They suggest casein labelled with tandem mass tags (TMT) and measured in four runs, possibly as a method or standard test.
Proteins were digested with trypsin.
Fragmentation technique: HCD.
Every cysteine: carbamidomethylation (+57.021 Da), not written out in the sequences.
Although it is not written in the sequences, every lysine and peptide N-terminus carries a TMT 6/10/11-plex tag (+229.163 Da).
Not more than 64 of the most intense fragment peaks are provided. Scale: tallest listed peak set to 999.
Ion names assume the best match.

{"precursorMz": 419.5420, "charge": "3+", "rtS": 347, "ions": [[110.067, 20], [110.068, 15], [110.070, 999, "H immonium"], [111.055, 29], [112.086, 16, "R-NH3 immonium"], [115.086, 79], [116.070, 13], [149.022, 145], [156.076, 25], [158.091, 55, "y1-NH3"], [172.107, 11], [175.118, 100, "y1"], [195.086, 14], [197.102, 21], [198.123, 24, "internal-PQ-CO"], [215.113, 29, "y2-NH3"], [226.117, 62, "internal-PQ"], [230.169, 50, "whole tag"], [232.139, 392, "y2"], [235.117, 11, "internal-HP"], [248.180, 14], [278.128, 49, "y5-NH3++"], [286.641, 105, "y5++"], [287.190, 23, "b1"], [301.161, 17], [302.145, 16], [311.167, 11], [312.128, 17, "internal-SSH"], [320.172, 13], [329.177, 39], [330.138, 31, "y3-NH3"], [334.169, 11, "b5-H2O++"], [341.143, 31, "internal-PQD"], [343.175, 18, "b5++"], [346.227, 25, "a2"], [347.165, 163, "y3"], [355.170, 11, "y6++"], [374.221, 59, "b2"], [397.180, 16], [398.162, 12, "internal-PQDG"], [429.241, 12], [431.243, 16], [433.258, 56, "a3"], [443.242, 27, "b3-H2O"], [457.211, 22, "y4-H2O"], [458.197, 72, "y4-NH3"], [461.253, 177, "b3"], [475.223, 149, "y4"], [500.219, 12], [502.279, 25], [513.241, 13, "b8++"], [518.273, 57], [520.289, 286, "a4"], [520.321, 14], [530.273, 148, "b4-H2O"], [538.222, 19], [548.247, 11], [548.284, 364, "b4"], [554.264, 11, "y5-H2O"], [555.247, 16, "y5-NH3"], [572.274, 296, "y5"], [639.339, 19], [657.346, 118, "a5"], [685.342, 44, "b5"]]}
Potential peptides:
1. GSSSHPQDGR (confidence 99%)
PTMs: only the fixed ones | Molecular formula: C47[13C]4H82N17[15N]O19 | Monoisotopic mass: 1255.6108 Da | Error: -5.3 ppm | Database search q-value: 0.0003 | Neutral mass: 1255.604 Da